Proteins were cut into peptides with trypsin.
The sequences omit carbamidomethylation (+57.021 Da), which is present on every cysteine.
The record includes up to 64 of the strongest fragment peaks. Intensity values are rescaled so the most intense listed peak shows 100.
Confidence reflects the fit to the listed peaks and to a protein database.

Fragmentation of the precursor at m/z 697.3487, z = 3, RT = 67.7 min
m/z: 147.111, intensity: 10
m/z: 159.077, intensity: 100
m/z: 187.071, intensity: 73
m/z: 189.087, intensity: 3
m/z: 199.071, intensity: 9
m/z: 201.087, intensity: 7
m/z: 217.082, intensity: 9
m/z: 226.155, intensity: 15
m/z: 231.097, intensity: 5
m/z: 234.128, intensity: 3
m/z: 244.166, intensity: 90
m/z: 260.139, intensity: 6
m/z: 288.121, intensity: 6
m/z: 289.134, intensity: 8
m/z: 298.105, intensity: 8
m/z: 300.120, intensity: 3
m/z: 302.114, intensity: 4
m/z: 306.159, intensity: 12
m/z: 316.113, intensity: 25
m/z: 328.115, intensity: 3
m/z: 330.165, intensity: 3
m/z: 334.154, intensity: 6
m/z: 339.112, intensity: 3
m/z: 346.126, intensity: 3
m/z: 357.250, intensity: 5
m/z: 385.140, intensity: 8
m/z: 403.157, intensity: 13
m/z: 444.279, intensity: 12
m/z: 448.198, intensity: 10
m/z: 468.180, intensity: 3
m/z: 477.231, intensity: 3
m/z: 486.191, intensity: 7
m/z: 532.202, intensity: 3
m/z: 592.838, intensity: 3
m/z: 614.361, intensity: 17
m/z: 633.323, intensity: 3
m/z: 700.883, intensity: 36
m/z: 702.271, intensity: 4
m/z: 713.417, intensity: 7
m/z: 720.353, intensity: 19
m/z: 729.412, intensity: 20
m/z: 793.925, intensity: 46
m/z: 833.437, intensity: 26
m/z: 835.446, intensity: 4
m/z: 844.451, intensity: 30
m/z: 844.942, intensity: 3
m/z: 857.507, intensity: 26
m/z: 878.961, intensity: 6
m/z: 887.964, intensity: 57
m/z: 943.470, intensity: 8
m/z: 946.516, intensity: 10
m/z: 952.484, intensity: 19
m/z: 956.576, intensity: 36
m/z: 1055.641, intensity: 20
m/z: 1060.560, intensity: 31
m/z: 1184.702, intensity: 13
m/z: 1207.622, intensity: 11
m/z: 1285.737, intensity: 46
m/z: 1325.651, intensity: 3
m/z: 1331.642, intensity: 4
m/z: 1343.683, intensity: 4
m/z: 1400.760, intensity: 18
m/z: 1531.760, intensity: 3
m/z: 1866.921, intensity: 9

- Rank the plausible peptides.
  DAESTWDTEVVKDAVSLPK (confident, 99%)

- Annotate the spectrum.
  147.111,y1
159.077,a2
187.071,b2
189.087,internal ST
199.071,internal ES-H2O
201.087,internal AE
217.082,internal ES
226.155,y2-H2O
231.097,internal TE
244.166,y2
288.121,a3
298.105,b3-H2O
302.114,internal WD
316.113,b3
328.115,internal DTE-H2O
330.165,internal TEV
346.126,internal DTE
357.250,y3
385.140,b4-H2O
444.279,y4
532.202,internal WDTE
592.838,y11 2+
700.883,y13 2+
729.412,y7
793.925,y14 2+
835.446,y15-H2O 2+
844.451,y15 2+
857.507,y8
878.961,y16-H2O 2+
887.964,y16 2+
943.470,y17-H2O 2+
952.484,y17 2+
956.576,y9
1055.641,y10
1285.737,y12
1400.760,y13